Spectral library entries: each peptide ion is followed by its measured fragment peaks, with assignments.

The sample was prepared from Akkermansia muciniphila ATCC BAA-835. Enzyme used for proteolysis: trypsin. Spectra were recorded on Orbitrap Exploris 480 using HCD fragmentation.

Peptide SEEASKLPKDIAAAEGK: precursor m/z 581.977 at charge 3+
126.05 7
129.10 39 y1-H2O
147.11 7 y1
154.05 11
157.11 7
171.08 14
175.12 18
189.09 70 a2
204.13 27 y2
216.13 9 internal SK
217.08 62 b2
226.15 9 internal PK
333.18 7 y3
346.12 15 b3
400.26 7 internal ASKL
404.22 8 y4
475.25 18 y5
500.28 12 y10^2
511.29 11
529.30 13
543.28 7 b10^2
546.29 29 y6
546.96 8
572.84 9
573.33 100
659.37 12 y7
664.38 17 y13^2
699.90 27 y14^2
745.38 10 b7
746.40 7
755.42 17 y15-H2O^2
764.42 57 y15^2
774.40 20 y8
859.51 7
988.56 12
999.55 45 y10
1005.57 8
1006.58 22
1103.62 12
1112.63 10 y11
P(correct): 99%